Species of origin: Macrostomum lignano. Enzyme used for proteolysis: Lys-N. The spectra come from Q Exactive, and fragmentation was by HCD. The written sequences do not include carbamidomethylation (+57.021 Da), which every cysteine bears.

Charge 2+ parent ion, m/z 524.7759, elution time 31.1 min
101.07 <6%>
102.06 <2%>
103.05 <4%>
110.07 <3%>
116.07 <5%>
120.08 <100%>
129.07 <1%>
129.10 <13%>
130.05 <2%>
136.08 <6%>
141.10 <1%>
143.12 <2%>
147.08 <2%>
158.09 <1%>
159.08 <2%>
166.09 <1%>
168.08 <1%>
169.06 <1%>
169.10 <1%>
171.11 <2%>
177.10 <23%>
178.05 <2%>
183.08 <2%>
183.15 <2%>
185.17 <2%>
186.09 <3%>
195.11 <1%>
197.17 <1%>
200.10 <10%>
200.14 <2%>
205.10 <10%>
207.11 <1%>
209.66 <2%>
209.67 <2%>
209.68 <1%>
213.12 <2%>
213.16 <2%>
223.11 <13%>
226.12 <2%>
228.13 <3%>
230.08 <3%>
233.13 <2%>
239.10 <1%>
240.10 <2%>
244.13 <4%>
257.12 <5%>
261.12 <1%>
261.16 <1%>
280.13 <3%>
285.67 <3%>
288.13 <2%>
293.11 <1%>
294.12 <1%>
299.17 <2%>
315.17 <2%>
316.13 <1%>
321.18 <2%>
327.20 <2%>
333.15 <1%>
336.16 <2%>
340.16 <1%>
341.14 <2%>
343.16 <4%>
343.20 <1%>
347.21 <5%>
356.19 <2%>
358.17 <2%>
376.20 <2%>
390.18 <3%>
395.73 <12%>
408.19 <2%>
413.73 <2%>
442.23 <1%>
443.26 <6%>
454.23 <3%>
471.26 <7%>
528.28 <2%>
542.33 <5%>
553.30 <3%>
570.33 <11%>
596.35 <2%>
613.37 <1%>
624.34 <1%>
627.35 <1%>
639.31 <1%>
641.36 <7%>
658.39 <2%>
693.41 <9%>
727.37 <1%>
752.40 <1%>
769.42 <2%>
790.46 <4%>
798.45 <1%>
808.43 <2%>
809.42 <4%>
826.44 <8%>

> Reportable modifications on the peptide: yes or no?
No, there is none to report.

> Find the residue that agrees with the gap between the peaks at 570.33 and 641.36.
The match is alanine (A): gap 71.03, residue mass 71.04.

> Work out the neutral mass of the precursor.
Computed: 1047.537 Da. Method: (m/z − 1.00728) × 2.

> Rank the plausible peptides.
KDNIVAQGFG
Certainty: 0.99

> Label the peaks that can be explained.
{"101.07": "imm. Q", "120.08": "imm. F", "143.12": "internal VA-CO", "158.09": "internal QG-CO", "171.11": "internal VA", "185.17": "internal IV-CO", "186.09": "internal QG", "200.10": "internal AQ", "200.14": "internal NI-CO", "205.10": "y2-H2O", "213.16": "internal IV", "223.11": "y2", "226.12": "b2-H2O", "228.13": "internal NI", "230.08": "internal DN", "244.13": "b2", "257.12": "internal AQG", "280.13": "y3", "285.67": "b5^2", "299.17": "internal VAQ", "321.18": "b6^2", "327.20": "internal NIV", "333.15": "internal QGF", "340.16": "b3-H2O", "341.14": "b3-NH3", "343.16": "internal DNI", "356.19": "internal VAQG", "358.17": "b3", "390.18": "y4-H2O", "408.19": "y4", "413.73": "b8^2", "442.23": "internal DNIV", "443.26": "a4", "454.23": "b4-NH3", "471.26": "b4", "542.33": "a5", "553.30": "b5-NH3", "570.33": "b5", "613.37": "a6", "624.34": "b6-NH3", "641.36": "b6", "752.40": "b7-NH3", "769.42": "b7", "798.45": "a8", "808.43": "b8-H2O", "809.42": "b8-NH3", "826.44": "b8"}

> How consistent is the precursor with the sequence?
The theoretical m/z is 524.7747, which gives an error of +2.2 ppm.

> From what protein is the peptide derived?
Receptor expression-enhancing protein (A0A1I8HXC2), residues 13 to 22.

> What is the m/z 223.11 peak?
At m/z 223.11 the ion is y2, which denotes the last 2 residues (FG), charge 1+.

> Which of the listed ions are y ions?
y2, y3 and y4.